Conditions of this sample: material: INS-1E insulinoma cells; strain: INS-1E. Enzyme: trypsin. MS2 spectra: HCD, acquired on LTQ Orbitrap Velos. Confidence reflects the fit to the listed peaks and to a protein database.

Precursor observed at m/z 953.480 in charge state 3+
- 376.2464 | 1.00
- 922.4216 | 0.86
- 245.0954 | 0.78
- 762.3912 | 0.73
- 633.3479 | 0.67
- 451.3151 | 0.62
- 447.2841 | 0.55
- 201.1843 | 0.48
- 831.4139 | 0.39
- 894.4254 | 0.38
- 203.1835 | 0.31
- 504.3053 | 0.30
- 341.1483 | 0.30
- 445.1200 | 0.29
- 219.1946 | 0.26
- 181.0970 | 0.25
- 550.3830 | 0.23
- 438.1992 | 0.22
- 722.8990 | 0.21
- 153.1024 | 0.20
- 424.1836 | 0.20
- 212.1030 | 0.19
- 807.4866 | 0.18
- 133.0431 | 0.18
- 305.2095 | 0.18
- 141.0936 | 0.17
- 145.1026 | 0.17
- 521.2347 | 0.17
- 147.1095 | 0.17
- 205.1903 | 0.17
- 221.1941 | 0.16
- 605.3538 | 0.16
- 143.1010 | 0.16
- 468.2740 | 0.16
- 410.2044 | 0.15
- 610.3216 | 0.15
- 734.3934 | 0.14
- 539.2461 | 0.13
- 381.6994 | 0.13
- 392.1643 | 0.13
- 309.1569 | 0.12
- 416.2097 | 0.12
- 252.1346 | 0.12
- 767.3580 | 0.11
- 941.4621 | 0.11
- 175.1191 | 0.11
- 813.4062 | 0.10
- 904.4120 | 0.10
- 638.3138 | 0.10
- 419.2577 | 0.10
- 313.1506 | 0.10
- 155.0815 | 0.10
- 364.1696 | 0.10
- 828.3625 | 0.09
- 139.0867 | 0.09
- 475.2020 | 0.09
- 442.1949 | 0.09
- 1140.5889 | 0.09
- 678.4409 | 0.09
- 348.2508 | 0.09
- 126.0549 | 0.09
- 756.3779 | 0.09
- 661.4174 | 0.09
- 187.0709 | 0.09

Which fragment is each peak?
451.3151 [y1 +K[iTRAQ8plex]], 550.3830 [y2 +V], 678.4409 [y3 +Q], 807.4866 [y4 +E], 722.8990 [y11++], 376.2464 [b1 +[iTRAQ8plex]-A], 447.2841 [b2 +A], 504.3053 [b3 +G], 633.3479 [b4 +E], 762.3912 [b5 +E], 922.4216 [b6 +C[Carbamidomethyl]], 661.4174 [y3-NH3], 904.4120 [b6-H2O], 348.2508 [a1], 605.3538 [a4], 734.3934 [a5], 894.4254 [a6], 212.1030 [internal PGG], 252.1346 [internal PPG], 309.1569 [internal PPGG], 341.1483 [internal PGGE], 392.1643 [internal PM[Oxidation]F], 438.1992 [internal PPGGE], 442.1949 [internal PGGET], 539.2461 [internal PPGGET], 133.0431 [imm C(cam)], 305.2095 [whole tag]

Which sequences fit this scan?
{"[iTRAQ8plex]-AAGEEC[Carbamidomethyl]PM[Oxidation]FTPPGGETVEQVK[iTRAQ8plex]": "99%"}

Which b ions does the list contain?
b1, b2, b3, b4, b5 and b6.